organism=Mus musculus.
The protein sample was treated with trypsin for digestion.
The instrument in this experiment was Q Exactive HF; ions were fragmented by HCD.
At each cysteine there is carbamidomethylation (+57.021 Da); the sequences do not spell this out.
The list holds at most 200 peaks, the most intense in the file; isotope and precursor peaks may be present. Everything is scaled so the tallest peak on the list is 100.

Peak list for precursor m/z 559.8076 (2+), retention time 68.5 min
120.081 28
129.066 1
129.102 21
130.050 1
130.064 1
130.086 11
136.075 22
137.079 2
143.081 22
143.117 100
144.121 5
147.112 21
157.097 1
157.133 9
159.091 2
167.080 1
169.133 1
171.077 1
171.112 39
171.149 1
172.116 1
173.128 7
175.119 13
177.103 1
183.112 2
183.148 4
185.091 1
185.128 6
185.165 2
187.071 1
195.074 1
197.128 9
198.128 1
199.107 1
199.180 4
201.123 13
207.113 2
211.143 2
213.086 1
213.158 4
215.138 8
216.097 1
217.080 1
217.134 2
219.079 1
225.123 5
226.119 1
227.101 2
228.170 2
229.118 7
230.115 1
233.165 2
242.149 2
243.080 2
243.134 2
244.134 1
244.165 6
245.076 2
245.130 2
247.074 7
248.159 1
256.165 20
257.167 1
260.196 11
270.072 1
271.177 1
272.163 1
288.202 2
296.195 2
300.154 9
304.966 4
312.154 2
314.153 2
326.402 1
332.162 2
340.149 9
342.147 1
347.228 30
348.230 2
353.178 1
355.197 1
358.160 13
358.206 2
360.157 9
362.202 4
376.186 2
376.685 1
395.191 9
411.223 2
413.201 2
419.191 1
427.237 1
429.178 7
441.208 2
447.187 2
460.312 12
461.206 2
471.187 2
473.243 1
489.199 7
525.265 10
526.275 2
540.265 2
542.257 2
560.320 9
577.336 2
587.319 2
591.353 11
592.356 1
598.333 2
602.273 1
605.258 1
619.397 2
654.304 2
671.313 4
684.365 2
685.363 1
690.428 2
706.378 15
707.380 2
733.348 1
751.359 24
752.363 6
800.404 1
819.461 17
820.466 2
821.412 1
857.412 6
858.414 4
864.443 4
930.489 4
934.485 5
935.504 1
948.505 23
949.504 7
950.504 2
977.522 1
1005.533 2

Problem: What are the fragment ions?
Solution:
y1: 147.112
y2: 260.196
y3: 347.228
y4: 460.312
y5: 591.353
y6: 706.378
y7: 819.461
y8: 948.505
b2: 171.112
b3: 300.154
y1-H2O: 129.102
y1-NH3: 130.086
y8-H2O: 930.489
a2: 143.117
a3: 272.163
internal IS-CO: 173.128
internal IS-H2O: 183.112
internal IS: 201.123
internal EL-CO: 215.138
internal MI-CO: 217.134
internal N[+0.9840]M-CO: 219.079
internal EL-H2O: 225.123
internal VE: 229.118
internal EL: 243.134
internal MI: 245.130
internal N[+0.9840]M: 247.074
internal MIS-H2O: 314.153
internal MIS: 332.162
internal ELN[+0.9840]-H2O: 340.149
internal ELN[+0.9840]: 358.160
internal LN[+0.9840]M: 360.157
internal N[+0.9840]MIS: 447.187
internal LN[+0.9840]MI: 473.243
internal ELN[+0.9840]M: 489.199
a2 isotope: 144.121
b2 isotope: 172.116
y3 isotope: 348.230
y5 isotope: 592.356
y6 isotope: 707.380
y7 isotope: 820.466
y8 isotope: 949.504
y8 2nd isotope: 950.504

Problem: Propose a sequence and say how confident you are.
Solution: {"AVELN[+0.9840]MISLK": 0.99}